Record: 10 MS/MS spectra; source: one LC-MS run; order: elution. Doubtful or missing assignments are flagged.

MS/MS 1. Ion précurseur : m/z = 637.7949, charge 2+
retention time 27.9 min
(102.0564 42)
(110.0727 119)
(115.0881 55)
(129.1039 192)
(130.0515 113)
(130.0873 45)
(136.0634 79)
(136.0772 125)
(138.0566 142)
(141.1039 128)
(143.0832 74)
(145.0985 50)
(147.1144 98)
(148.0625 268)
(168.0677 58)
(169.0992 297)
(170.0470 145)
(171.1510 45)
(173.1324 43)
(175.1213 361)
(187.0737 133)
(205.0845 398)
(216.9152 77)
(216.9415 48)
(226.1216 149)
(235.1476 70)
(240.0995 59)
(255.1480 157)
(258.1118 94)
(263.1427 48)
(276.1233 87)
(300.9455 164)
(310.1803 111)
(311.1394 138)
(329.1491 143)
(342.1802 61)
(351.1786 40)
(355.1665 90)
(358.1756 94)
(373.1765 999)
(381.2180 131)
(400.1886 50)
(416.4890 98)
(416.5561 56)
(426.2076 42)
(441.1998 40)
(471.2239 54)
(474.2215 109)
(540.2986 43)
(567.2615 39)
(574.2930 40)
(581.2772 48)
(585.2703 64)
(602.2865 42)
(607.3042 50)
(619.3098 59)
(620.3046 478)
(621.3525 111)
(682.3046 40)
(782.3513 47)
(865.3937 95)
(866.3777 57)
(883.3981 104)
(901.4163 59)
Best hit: no confident match
Measured neutral mass: 1273.575 Da

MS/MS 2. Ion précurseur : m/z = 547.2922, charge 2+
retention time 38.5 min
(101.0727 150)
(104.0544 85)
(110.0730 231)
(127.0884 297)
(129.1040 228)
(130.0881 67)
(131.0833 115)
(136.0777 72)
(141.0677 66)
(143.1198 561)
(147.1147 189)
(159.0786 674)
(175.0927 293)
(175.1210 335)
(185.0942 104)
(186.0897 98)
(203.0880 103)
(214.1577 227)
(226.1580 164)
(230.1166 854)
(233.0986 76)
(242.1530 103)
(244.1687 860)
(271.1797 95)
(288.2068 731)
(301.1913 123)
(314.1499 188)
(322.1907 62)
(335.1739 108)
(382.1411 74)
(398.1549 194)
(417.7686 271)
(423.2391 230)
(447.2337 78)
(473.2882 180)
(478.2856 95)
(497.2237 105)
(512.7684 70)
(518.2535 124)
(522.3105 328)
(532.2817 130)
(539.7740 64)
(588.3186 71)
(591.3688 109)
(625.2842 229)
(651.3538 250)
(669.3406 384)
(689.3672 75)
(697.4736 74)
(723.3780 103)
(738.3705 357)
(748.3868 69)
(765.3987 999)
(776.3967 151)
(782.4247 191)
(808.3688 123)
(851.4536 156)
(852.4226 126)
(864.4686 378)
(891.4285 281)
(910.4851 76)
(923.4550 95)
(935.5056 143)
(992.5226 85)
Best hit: TGAVNEVTFR
Probability correct: 90%
Runners-up: -
Mods: none
Calculated monoisotopic mass: 1092.5564 Da
Error: +12.3 ppm
Intensity explained: 33%
Measured neutral mass: 1092.570 Da
Order not fixed by the main ion series: none
Assigned peaks: 131.0833 (a_2); 141.0677 (b_2-18); 159.0786 (b_2); 175.1210 (y_1); 230.1166 (b_3); 322.1907 (y_2); 423.2391 (y_3); 522.3105 (y_4); 651.3538 (y_5); 765.3987 (y_6); 864.4686 (y_7); 935.5056 (y_8); 992.5226 (y_9)

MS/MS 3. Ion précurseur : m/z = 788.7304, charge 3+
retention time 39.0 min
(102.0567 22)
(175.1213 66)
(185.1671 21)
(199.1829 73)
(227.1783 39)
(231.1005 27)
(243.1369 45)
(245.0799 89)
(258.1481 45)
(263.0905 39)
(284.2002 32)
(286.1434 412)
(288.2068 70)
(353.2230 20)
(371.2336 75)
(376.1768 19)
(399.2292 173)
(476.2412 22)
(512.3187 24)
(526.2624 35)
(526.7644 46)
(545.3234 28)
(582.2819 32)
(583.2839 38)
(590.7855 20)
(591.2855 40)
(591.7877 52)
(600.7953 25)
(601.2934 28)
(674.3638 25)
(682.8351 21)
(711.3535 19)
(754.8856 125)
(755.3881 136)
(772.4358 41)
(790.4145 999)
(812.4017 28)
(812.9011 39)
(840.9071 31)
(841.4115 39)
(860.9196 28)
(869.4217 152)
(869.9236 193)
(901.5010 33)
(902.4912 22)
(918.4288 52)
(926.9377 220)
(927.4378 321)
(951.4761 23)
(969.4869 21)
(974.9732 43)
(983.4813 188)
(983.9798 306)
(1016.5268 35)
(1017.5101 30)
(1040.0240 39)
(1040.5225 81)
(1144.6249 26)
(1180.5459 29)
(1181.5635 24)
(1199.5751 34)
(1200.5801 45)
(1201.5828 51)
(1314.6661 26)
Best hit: unassigned
Measured neutral mass: 2363.169 Da

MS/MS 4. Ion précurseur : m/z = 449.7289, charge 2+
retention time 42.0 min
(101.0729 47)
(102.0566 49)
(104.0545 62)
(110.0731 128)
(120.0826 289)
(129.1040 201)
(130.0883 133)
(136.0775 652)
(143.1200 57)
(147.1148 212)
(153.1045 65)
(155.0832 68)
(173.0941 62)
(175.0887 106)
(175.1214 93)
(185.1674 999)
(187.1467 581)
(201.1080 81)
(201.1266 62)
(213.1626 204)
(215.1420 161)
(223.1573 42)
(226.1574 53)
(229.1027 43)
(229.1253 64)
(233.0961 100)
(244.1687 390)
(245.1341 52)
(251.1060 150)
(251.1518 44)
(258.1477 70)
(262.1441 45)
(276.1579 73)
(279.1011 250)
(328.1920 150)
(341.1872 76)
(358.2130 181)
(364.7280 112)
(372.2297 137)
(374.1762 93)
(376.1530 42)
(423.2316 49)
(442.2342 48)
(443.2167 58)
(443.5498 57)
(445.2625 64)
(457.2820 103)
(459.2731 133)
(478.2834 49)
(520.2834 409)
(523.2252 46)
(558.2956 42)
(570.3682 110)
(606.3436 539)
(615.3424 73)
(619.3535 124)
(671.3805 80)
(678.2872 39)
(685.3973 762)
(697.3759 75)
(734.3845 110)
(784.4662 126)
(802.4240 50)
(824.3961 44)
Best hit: no peptide assigned
Measured neutral mass: 897.443 Da

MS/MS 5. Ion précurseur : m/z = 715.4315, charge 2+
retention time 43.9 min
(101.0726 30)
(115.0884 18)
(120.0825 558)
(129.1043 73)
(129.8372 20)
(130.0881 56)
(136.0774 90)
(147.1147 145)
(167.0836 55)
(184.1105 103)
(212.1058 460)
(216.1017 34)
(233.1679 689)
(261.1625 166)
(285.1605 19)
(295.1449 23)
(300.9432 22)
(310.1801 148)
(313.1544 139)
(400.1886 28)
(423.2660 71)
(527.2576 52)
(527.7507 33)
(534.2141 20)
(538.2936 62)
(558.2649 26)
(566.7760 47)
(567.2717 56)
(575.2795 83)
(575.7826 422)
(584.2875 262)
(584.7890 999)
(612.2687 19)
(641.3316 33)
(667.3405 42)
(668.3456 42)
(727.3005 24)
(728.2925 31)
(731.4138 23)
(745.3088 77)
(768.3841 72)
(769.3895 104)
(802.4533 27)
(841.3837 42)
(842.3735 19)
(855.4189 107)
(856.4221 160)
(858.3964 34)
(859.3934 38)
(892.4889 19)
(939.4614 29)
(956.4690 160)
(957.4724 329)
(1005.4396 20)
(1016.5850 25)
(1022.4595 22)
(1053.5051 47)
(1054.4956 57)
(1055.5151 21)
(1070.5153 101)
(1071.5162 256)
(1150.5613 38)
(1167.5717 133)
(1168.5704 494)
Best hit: no confident match
Measured neutral mass: 1428.848 Da

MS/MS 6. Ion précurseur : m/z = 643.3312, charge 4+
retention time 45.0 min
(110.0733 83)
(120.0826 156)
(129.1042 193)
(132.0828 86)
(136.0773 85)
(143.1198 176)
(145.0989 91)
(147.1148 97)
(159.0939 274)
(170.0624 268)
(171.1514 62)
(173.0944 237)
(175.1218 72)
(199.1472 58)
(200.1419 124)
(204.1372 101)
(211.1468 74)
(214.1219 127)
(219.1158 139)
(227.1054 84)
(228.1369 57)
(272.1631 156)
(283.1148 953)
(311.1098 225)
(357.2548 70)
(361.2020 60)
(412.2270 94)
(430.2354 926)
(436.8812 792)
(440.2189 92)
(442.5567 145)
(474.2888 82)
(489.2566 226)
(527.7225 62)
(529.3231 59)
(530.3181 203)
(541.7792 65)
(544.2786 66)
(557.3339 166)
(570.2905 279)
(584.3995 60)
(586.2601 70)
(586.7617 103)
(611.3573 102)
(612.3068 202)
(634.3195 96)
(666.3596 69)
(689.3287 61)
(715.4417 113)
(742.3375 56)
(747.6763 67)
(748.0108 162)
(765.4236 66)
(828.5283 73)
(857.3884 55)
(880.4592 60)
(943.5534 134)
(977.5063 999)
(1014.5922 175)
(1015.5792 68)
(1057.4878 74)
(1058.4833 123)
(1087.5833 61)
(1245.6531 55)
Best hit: unidentified
Measured neutral mass: 2569.296 Da

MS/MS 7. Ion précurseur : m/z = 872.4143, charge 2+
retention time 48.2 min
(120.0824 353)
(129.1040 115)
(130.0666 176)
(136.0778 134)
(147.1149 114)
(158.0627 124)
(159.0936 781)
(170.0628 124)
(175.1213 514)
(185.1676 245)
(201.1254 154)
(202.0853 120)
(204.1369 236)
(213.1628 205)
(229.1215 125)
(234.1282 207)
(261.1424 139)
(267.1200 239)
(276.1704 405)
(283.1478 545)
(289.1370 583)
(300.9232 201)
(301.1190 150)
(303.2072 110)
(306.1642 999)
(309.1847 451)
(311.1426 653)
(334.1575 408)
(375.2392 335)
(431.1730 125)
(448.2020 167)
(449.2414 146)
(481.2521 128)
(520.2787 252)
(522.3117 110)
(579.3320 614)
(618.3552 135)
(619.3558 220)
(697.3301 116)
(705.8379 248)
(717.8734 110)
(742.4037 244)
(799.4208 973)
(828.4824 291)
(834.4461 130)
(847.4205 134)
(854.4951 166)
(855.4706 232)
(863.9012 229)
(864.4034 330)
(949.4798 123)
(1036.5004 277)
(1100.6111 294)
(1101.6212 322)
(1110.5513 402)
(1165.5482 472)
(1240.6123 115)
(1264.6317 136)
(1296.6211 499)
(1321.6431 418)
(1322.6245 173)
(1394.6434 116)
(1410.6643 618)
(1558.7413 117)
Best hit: unidentified
Measured neutral mass: 1742.814 Da

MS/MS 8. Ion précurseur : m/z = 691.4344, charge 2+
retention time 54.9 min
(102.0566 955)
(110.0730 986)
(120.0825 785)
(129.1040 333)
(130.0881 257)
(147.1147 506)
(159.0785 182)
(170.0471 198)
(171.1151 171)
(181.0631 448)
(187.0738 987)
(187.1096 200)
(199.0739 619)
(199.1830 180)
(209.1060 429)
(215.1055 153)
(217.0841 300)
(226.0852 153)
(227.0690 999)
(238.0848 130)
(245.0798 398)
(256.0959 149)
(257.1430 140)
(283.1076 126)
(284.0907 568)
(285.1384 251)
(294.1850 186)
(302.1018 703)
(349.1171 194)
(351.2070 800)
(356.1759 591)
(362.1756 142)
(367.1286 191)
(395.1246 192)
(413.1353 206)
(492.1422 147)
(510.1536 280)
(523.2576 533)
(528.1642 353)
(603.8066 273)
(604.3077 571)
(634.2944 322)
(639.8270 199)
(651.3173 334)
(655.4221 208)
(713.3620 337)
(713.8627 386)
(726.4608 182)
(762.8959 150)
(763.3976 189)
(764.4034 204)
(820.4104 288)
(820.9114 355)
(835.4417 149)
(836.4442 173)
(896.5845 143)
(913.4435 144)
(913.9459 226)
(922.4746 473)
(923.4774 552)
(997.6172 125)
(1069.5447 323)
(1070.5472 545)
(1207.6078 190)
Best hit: VAITTGIAPLANLK
Probability correct: 85%
Runners-up: -
Mods: none
Calculated monoisotopic mass: 1380.8341 Da
Error: +14.6 ppm
Intensity explained: 8%
Measured neutral mass: 1380.854 Da
Order not fixed by the main ion series: V1-A2, I3-T4, T5-I7, P9-L13
Assigned peaks: 129.1040 (y_1-18); 130.0881 (y_1-17); 147.1147 (y_1); 171.1151 (b_2); 655.4221 (y_6); 726.4608 (y_7); 997.6172 (y_10)
Likely co-fragmented peptide: ENGEDVFAHFSAIQGDGFK/3 at m/z 690.00, with 294.1850 (y_2); 351.2070 (y_3); 523.2576 (y_5); 651.3173 (y_6); 764.4034 (y_7); 835.4417 (y_8); 922.4746 (y_9); 1069.5447 (y_10)

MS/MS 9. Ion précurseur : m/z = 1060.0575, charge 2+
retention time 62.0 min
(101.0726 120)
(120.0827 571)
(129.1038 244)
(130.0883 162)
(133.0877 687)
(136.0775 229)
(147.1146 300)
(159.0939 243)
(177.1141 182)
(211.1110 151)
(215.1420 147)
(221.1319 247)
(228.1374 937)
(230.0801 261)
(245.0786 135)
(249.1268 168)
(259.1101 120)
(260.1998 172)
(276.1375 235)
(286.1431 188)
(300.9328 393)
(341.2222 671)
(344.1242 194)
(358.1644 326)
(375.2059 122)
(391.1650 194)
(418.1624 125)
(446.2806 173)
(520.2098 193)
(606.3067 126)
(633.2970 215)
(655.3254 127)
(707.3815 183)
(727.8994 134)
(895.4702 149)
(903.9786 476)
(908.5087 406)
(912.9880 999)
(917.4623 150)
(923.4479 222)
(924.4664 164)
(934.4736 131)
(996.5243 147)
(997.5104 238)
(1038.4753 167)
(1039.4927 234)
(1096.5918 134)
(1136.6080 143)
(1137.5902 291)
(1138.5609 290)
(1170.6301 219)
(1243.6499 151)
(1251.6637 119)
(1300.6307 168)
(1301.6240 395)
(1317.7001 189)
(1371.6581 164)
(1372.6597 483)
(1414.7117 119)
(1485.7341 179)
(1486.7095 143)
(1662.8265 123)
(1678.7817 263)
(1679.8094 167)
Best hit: unassigned
Measured neutral mass: 2118.100 Da

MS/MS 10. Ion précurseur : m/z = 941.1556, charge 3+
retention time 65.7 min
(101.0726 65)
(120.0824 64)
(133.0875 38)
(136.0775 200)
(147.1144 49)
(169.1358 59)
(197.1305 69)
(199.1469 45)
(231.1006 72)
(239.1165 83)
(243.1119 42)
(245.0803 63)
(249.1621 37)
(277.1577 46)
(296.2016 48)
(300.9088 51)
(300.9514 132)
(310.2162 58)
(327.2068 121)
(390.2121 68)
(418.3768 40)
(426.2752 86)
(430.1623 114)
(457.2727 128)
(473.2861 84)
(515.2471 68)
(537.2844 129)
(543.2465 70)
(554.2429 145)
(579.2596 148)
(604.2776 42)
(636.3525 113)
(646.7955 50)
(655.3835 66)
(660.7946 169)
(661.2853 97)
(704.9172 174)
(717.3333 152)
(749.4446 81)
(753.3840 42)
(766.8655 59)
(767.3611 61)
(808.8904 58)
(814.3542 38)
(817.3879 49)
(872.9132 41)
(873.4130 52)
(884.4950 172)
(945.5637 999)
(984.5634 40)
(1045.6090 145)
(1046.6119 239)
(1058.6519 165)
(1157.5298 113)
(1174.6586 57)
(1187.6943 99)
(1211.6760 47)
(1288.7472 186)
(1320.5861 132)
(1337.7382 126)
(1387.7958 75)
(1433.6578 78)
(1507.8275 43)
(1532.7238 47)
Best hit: no reliable match
Measured neutral mass: 2820.445 Da
Some peaks fit a peptide that may have been co-isolated: THWEPYTNQYLVTELPVLVFGTGR/3 at m/z 940.83, with 390.2121 (y_4); 814.3542 (b_6); 1387.7958 (y_13); 1433.6578 (b_11); 1532.7238 (b_12)

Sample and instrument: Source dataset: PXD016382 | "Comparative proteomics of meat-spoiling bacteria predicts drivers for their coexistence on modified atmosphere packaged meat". Sample details: material: bacterial cells; medium: meat simulation medium; time: exponential growth phase. Digestion enzyme: trypsin. Fragment spectra were generated by HCD and measured on Q Exactive HF-X.